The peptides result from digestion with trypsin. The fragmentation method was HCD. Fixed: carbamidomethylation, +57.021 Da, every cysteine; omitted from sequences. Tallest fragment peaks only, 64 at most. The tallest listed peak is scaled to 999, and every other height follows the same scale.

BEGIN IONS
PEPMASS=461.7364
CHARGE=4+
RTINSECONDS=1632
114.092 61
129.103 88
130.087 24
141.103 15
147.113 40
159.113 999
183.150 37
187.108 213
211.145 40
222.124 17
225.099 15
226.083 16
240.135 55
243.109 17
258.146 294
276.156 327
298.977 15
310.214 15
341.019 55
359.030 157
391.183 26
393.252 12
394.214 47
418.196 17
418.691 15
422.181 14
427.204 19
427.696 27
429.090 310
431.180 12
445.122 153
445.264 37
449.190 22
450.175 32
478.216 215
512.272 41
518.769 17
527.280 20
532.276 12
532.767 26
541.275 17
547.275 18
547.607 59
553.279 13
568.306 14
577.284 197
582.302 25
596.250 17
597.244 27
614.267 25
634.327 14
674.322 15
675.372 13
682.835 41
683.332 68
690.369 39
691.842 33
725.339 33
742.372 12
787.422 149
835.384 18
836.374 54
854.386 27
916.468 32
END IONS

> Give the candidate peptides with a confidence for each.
{"SVQNSHFKEPLVSDEK": "99%"}

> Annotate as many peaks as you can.
129.103 (y1-18), 130.087 (y1-17), 147.113 (y1), 159.113 (a2), 183.150 (internal PL-28), 187.108 (b2), 211.145 (internal PL), 225.099 (internal SH), 243.109 (internal QN), 258.146 (y2-18), 276.156 (y2), 310.214 (internal PLV), 391.183 (y3), 394.214 (y7(2+)), 431.180 (internal VSDE), 478.216 (y4), 512.272 (internal PLVSD), 553.279 (y14(3+)), 577.284 (y5), 634.327 (b11(2+)), 690.369 (y6), 787.422 (y7), 916.468 (y8)

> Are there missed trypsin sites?
Number missed: 1, directly after K8.

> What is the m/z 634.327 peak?
The peak at m/z 634.327 is assigned to b11(2+), which represents the first 11 residues (SVQNSHFKEPL), charge 2+.